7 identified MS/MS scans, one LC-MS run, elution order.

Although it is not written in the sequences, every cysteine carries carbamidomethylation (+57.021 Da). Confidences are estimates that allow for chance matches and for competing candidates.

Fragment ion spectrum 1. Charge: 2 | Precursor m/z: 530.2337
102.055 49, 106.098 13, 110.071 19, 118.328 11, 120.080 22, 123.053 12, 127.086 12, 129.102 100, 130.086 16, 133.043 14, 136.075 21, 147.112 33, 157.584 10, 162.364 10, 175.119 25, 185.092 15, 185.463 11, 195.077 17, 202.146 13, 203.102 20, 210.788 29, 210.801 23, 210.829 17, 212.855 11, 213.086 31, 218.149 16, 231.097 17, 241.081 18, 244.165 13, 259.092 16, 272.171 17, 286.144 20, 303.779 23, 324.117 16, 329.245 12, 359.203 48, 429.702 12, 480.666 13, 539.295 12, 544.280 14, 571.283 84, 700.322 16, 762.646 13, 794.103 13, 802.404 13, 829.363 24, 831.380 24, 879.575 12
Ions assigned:
| m/z | ion |
|---|---|
| 175.119 | y1 |
| 272.171 | y2 |
| 359.203 | y3 |
| 571.283 | y5 |
| 286.144 | y5^2 |
| 700.322 | y6 |
| 829.363 | y7 |
| 231.097 | b2 |
| 213.086 | b2-H2O |
| 102.055 | a1 |
| 203.102 | a2 |
Proposed peptides:
1. ETEEPDSPR 99%
Modified residues: none
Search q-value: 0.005
Precursor neutral mass: 1058.453 Da

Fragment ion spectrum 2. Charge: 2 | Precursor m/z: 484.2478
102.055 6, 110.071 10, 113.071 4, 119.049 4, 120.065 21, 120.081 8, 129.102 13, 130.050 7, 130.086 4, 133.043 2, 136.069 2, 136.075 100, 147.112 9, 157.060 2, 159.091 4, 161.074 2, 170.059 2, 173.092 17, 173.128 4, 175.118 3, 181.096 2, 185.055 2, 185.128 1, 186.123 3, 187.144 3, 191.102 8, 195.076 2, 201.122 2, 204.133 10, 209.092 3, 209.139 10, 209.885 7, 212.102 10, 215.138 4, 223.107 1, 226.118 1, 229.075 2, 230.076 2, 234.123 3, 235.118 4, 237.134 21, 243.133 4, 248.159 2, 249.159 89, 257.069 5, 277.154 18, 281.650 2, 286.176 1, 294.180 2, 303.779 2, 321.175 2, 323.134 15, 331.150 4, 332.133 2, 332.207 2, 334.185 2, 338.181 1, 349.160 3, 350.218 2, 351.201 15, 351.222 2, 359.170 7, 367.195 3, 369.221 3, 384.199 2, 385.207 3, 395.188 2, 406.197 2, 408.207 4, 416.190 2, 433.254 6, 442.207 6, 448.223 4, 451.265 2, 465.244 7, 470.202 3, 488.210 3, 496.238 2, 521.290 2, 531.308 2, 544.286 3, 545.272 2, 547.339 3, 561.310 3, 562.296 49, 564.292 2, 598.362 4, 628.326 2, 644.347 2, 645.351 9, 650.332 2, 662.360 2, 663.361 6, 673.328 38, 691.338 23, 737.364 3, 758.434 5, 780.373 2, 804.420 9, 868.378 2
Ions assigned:
| m/z | ion |
|---|---|
| 147.112 | y1 |
| 204.133 | y2 |
| 351.201 | y3 |
| 465.244 | y4 |
| 562.296 | y5 |
| 281.650 | y5^2 |
| 691.338 | y6 |
| 804.420 | y7 |
| 277.154 | b2 |
| 406.197 | b3 |
| 129.102 | y1-H2O |
| 130.086 | y1-NH3 |
| 186.123 | y2-H2O |
| 545.272 | y5-NH3 |
| 673.328 | y6-H2O |
| 249.159 | a2 |
| 212.102 | internal PN |
| 215.138 | internal IE-CO |
| 243.133 | internal IE |
| 359.170 | internal PNF |
| 416.190 | internal PNFG |
| 488.210 | internal EPNF |
| 102.055 | immonium E |
| 120.081 | immonium F |
| 136.075 | immonium Y |
Proposed peptides:
1. YIEPNFGK 99%
Modified residues: none
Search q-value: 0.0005
Precursor neutral mass: 966.481 Da

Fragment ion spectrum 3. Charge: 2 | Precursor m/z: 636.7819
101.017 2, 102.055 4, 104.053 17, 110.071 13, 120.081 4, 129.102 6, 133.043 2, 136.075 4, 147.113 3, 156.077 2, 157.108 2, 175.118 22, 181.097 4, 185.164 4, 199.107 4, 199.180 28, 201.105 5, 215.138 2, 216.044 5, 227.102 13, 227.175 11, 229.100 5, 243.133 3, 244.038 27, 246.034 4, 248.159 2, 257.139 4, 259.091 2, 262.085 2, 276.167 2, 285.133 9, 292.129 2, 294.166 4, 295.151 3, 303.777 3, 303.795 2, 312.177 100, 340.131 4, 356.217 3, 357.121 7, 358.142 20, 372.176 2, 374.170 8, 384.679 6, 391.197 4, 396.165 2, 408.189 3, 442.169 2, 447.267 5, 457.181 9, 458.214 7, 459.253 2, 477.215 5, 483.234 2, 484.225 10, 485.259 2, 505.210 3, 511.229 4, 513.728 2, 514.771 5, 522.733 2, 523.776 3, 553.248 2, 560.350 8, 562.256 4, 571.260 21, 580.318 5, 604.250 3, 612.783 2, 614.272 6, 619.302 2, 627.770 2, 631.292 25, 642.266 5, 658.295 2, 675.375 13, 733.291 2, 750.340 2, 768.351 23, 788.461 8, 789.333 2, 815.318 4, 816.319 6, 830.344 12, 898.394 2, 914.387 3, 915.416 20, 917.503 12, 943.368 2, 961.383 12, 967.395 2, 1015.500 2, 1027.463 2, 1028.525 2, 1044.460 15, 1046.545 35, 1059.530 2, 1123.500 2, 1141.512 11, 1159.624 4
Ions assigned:
| m/z | ion |
|---|---|
| 175.118 | y1 |
| 312.177 | y2 |
| 484.225 | y4 |
| 631.292 | y5 |
| 768.351 | y6 |
| 384.679 | y6^2 |
| 915.416 | y7 |
| 458.214 | y7^2 |
| 1044.460 | y8 |
| 522.733 | y8^2 |
| 1141.512 | y9 |
| 571.260 | y9^2 |
| 229.100 | b2 |
| 358.142 | b3 |
| 505.210 | b4 |
| 642.266 | b5 |
| 789.333 | b6 |
| 961.383 | b8 |
| 157.108 | y1-H2O |
| 294.166 | y2-H2O |
| 295.151 | y2-NH3 |
| 750.340 | y6-H2O |
| 898.394 | y7-NH3 |
| 513.728 | y8-H2O^2 |
| 1123.500 | y9-H2O |
| 562.256 | y9-H2O^2 |
| 340.131 | b3-H2O |
| 943.368 | b8-H2O |
| 201.105 | a2 |
| 477.215 | a4 |
| 614.272 | a5 |
| 627.770 | parent-H2O^2 |
| 199.107 | internal PE-CO |
| 227.102 | internal PE |
| 257.139 | internal FH-CO |
| 285.133 | internal FH |
| 374.170 | internal PEF |
| 457.181 | internal HFGD |
| 511.229 | internal PEFH |
| 658.295 | internal PEFHF |
| 102.055 | immonium E |
| 104.053 | immonium M |
| 110.071 | immonium H |
| 120.081 | immonium F |
Proposed peptides:
1. MPEFHFGDHR 99%
Modified residues: none
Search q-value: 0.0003
Precursor neutral mass: 1271.549 Da

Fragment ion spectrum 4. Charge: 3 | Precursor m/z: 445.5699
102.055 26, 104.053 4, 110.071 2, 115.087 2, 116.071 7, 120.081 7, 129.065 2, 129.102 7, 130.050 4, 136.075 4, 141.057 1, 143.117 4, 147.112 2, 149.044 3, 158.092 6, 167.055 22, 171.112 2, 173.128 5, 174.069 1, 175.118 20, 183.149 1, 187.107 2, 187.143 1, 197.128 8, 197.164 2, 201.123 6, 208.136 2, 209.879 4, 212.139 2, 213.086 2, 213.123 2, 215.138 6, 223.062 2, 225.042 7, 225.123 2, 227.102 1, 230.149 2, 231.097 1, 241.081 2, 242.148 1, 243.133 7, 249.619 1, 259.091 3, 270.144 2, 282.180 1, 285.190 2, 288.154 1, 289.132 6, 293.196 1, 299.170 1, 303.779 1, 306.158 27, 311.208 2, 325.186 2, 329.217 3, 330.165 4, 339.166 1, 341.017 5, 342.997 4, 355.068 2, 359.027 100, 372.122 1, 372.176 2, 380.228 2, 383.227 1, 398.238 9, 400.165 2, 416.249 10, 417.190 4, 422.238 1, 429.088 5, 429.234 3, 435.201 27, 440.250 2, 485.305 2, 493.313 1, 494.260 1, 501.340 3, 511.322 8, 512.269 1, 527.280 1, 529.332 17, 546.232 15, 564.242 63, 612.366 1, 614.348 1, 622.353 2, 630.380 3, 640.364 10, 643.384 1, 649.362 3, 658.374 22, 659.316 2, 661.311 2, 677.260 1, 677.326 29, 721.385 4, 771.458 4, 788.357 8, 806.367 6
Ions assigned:
| m/z | ion |
|---|---|
| 175.118 | y1 |
| 306.158 | y2 |
| 435.201 | y3 |
| 564.242 | y4 |
| 677.326 | y5 |
| 339.166 | y5^2 |
| 806.367 | y6 |
| 230.149 | b2 |
| 329.217 | b3 |
| 416.249 | b4 |
| 529.332 | b5 |
| 658.374 | b6 |
| 771.458 | b7 |
| 158.092 | y1-NH3 |
| 289.132 | y2-NH3 |
| 417.190 | y3-H2O |
| 546.232 | y4-H2O |
| 659.316 | y5-H2O |
| 330.165 | y5-H2O^2 |
| 788.357 | y6-H2O |
| 212.139 | b2-H2O |
| 213.123 | b2-NH3 |
| 311.208 | b3-H2O |
| 398.238 | b4-H2O |
| 511.322 | b5-H2O |
| 640.364 | b6-H2O |
| 501.340 | a5 |
| 630.380 | a6 |
| 173.128 | internal TV-CO |
| 187.107 | internal VS |
| 201.123 | internal TV |
| 215.138 | internal LE-CO |
| 225.123 | internal LE-H2O |
| 231.097 | internal EE-CO |
| 241.081 | internal EE-H2O |
| 243.133 | internal LE |
| 259.091 | internal EE |
| 270.144 | internal TVS-H2O |
| 288.154 | internal TVS |
| 372.176 | internal EIE |
| 429.234 | internal VSLE |
| 102.055 | immonium E |
| 104.053 | immonium M |
Proposed peptides:
1. KTVSLEIEEMR 99%
Modified residues: none
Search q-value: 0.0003
Precursor neutral mass: 1333.688 Da

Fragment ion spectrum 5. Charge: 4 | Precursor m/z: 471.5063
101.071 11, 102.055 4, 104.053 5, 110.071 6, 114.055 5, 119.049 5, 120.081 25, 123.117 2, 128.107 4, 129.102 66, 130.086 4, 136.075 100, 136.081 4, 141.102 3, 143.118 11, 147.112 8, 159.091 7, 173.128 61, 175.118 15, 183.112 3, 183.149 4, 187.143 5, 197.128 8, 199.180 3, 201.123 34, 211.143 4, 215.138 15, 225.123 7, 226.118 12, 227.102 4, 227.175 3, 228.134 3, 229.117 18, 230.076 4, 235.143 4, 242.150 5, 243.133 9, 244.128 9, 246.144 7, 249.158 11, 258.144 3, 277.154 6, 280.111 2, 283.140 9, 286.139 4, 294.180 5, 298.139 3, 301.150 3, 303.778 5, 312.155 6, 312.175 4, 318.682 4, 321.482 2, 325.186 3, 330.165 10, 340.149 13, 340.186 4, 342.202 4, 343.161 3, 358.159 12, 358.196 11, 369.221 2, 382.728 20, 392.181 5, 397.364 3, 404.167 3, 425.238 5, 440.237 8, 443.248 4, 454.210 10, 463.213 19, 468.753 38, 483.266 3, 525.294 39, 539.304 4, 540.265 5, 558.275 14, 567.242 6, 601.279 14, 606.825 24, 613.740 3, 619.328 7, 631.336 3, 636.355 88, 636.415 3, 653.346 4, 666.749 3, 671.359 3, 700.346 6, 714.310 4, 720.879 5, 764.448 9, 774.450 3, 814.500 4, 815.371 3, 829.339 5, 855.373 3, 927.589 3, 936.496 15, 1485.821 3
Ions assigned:
| m/z | ion |
|---|---|
| 175.118 | y1 |
| 312.175 | y2 |
| 440.237 | y3 |
| 539.304 | y4 |
| 636.355 | y5 |
| 318.682 | y5^2 |
| 764.448 | y6 |
| 382.728 | y6^2 |
| 936.496 | y8 |
| 468.753 | y8^2 |
| 525.294 | y9^2 |
| 606.825 | y10^2 |
| 720.879 | y12^2 |
| 201.123 | b2 |
| 330.165 | b3 |
| 443.248 | b4 |
| 558.275 | b5 |
| 671.359 | b6 |
| 619.328 | y5-NH3 |
| 183.112 | b2-H2O |
| 312.155 | b3-H2O |
| 425.238 | b4-H2O |
| 540.265 | b5-H2O |
| 653.346 | b6-H2O |
| 173.128 | a2 |
| 197.128 | internal PV |
| 215.138 | internal EL-CO |
| 225.123 | internal EL-H2O |
| 228.134 | internal VQ |
| 229.117 | internal VE |
| 243.133 | internal EL |
| 244.128 | internal DK |
| 249.158 | internal IY-CO |
| 277.154 | internal IY |
| 286.139 | internal LGD |
| 301.150 | internal GDK |
| 325.186 | internal PVQ |
| 340.149 | internal ELD-H2O |
| 342.202 | internal VEL |
| 358.159 | internal ELD |
| 392.181 | internal DIY |
| 101.071 | immonium Q |
| 102.055 | immonium E |
| 110.071 | immonium H |
| 136.075 | immonium Y |
Proposed peptides:
1. TVELDIYLGDKPVQHR 99%
Modified residues: none
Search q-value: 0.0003
Precursor neutral mass: 1881.996 Da

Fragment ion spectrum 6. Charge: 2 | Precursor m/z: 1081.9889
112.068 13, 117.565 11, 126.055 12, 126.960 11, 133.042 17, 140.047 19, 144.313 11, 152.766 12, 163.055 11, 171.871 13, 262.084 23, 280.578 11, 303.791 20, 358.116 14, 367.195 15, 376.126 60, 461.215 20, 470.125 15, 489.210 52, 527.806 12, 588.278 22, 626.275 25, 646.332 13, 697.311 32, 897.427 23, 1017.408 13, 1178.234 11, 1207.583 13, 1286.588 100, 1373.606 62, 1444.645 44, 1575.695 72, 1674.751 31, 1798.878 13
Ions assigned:
| m/z | ion |
|---|---|
| 367.195 | y3 |
| 626.275 | y6 |
| 697.311 | y7 |
| 897.427 | y9 |
| 1286.588 | y12 |
| 1373.606 | y13 |
| 1444.645 | y14 |
| 1575.695 | y15 |
| 1674.751 | y16 |
| 262.084 | b2 |
| 376.126 | b3 |
| 489.210 | b4 |
| 588.278 | b5 |
| 358.116 | b3-H2O |
| 133.042 | a1 |
| 461.215 | a4 |
Proposed peptides:
1. CTNLVMASPEYTVASGDYGK 99%
Modified residues: only the fixed ones
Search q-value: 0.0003
Precursor neutral mass: 2161.963 Da

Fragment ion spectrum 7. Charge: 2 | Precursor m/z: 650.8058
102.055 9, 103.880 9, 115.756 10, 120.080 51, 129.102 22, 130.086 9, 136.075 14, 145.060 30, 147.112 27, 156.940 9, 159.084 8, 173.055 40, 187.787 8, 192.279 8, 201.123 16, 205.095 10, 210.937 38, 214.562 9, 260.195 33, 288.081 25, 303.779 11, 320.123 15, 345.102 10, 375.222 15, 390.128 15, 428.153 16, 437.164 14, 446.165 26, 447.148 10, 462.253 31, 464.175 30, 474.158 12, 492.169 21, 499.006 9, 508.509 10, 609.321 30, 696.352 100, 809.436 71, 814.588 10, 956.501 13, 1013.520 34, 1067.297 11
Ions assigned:
| m/z | ion |
|---|---|
| 147.112 | y1 |
| 260.195 | y2 |
| 375.222 | y3 |
| 462.253 | y4 |
| 609.321 | y5 |
| 696.352 | y6 |
| 809.436 | y7 |
| 956.501 | y8 |
| 1013.520 | y9 |
| 173.055 | b2 |
| 288.081 | b3 |
| 345.102 | b4 |
| 492.169 | b5 |
| 129.102 | y1-H2O |
| 130.086 | y1-NH3 |
| 474.158 | b5-H2O |
| 145.060 | a2 |
| 464.175 | a5 |
| 201.123 | internal IS |
| 205.095 | internal GF |
| 320.123 | internal DGF |
| 437.164 | internal SFSD |
| 120.080 | immonium F |
Proposed peptides:
1. DGDGFISFSDLK 99%
Modified residues: none
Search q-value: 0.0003
Precursor neutral mass: 1299.597 Da

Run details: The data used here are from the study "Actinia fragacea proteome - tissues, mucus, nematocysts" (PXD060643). The specimen is from Actinia fragacea. Recorded for this sample: extract: SDT buffer protein extract, trypsin digest. For digestion, trypsin was used. How were the spectra acquired? On Q Exactive HF, using HCD.